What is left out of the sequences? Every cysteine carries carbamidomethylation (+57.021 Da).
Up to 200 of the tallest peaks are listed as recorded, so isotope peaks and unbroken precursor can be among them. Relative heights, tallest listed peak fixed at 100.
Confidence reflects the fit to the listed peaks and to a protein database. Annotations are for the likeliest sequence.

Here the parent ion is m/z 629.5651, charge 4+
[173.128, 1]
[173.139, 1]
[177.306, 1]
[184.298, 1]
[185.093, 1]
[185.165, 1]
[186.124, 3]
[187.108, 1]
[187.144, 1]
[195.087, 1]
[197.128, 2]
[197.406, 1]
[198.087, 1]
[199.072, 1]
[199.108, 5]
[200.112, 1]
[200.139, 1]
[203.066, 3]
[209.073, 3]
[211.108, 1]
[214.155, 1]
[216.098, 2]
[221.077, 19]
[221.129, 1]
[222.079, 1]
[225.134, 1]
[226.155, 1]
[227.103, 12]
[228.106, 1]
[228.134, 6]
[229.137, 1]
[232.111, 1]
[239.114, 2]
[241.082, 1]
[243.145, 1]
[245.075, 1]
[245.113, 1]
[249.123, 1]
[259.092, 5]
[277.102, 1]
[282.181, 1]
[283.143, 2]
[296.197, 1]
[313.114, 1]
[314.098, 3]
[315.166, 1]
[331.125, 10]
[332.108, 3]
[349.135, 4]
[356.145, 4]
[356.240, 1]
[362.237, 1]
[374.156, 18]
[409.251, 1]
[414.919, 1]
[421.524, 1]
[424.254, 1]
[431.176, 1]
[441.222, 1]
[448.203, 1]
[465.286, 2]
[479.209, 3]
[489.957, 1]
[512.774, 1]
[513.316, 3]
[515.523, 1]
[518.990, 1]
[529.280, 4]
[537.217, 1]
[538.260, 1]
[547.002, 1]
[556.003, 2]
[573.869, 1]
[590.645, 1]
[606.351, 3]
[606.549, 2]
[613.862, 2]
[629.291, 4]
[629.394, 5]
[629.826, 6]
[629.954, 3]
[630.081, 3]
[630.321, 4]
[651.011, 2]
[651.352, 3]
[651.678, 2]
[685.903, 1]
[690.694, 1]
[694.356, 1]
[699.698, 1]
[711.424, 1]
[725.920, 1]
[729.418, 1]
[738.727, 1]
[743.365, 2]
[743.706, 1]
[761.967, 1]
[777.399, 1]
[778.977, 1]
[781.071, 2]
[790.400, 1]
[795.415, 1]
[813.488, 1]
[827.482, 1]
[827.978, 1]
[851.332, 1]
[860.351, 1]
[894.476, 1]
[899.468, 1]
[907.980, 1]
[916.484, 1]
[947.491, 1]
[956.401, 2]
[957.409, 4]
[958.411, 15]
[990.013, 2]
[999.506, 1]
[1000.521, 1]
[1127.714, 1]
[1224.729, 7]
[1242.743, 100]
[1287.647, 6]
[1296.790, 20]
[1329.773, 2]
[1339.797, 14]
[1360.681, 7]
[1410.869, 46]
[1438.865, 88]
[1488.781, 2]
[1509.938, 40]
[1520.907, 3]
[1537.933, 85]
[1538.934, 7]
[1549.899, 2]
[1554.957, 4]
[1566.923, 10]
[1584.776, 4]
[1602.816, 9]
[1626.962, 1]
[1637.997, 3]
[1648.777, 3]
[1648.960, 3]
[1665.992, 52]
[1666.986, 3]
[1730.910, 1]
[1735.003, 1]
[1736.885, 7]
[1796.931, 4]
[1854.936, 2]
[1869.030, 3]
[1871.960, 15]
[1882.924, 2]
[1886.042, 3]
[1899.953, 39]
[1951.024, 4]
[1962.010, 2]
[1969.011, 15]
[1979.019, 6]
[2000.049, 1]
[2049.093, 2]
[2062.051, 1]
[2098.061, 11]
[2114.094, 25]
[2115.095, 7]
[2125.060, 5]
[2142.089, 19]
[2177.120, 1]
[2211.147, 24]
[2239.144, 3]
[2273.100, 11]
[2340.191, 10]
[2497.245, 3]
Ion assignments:
277.102  y2+ +EE
374.156  y3+ +P
537.217  y4+ +Y
2273.100  y18+
243.145  b3+ +GGK
362.237  b7++
1602.816  b14+
1730.910  b15+ +K
916.484  b16++ +T
1979.019  b17+ +F
990.013  b17++
2142.089  b18+ +Y
2239.144  b19+ +P
259.092  y2-H2O+
356.145  y3-H2O+
225.134  b3-H2O+
1962.010  b17-NH3+
2125.060  b18-NH3+
1951.024  a17+
2114.094  a18+
2211.147  a19+
2115.095  a18+ isotope
Proposed peptides:
- GGKPKVRVCYRGEDKTFYPEE [90%]
Modifications: only the fixed ones
Error: -0.5 ppm
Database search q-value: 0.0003
Observed mass: 2514.231 Da
Residues whose order the peaks leave open: G1-K3, P4-R7, V8-D14

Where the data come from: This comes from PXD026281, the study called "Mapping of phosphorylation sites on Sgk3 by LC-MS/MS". The sample was sourced from Homo sapiens. Experimental condition: strain: HEK 293T cells (expression host); material: purified recombinant Sgk3 protein; extract: GluC digest. Protein cleavage by Glu-C. The mass spectrometer was Q Exactive. Multiply charged fragments may be listed at their singly charged m/z, since the data were charge-deconvoluted.